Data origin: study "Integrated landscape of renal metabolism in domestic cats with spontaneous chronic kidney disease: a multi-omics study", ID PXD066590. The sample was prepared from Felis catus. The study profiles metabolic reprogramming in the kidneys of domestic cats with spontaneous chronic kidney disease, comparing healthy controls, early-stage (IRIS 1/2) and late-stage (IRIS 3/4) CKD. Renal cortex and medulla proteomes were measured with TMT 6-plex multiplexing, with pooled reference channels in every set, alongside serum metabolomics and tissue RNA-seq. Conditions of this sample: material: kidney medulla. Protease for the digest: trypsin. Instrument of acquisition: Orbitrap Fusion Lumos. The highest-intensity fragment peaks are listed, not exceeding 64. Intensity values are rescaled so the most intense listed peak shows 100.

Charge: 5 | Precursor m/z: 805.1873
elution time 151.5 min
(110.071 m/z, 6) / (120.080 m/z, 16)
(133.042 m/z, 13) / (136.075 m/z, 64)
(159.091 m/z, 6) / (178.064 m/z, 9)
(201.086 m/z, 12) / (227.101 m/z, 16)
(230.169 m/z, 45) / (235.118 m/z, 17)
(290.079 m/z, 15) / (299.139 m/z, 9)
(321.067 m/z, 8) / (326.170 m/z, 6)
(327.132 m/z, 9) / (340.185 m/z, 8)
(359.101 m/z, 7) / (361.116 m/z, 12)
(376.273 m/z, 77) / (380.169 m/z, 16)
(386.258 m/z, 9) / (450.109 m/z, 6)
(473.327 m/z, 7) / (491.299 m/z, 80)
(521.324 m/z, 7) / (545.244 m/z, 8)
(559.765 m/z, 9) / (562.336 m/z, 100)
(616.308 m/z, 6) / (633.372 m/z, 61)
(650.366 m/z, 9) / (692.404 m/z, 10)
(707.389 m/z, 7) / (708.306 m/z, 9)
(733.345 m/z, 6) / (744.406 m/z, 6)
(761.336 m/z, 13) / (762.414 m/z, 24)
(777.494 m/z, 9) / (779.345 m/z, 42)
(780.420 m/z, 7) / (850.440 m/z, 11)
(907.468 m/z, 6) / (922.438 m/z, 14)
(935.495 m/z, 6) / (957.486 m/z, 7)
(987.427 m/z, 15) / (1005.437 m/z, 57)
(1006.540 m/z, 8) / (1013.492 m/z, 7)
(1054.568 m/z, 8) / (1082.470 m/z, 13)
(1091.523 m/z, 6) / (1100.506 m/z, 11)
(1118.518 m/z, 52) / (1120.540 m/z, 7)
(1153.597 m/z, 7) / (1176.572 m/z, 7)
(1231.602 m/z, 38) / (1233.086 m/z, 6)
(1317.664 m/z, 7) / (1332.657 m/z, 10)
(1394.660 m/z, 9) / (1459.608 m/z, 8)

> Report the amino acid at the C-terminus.
It is lysine (K).

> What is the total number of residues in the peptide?
Number of residues: 29.

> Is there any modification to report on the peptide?
The answer is yes: a TMT 6/10/11-plex tag on K17, carbamidomethylation on C23, carbamidomethylation on C24 and a TMT 6/10/11-plex tag on K29.

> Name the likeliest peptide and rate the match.
HPYFYAPELLYYAEEYK(tmt)GVFTEC(cam)C(cam)EAADK(tmt) [0.99]

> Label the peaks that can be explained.
Imm-H: 110.07
Imm-F: 120.08
Imm-C(cam): 133.04
Imm-Y: 136.08
internal AE: 201.09
internal PE: 227.10
whole tag: 230.17
b2: 235.12
internal EC(cam): 290.08
internal YY-CO: 299.14
internal C(cam)C(cam): 321.07
internal YY: 327.13
internal PEL: 340.19
internal C(cam)EA: 361.12
y1: 376.27
b3-H2O: 380.17
internal EC(cam)C(cam): 450.11
y2: 491.30
internal YK(tmt): 521.32
b4: 545.24
b9++: 559.77
y3: 562.34
b10++: 616.31
y4: 633.37
internal EYK(tmt): 650.37
internal EYK(tmt)G: 707.39
b5: 708.31
y5-H2O: 744.41
b6-H2O: 761.34
y5: 762.41
b6: 779.35
y6: 922.44
b8-H2O: 987.43
b8: 1005.44
y7: 1082.47
b9-H2O: 1100.51
b9: 1118.52
b10: 1231.60
y17++: 1233.09
b11: 1394.66
y10: 1459.61

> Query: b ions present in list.
b2, b4, b5, b6, b8, b9, b10 and b11.

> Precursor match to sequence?
Error in ppm: +0.1 (calculated m/z 805.1872).

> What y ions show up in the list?
y1, y2, y3, y4, y5, y6, y7, y10 and y17.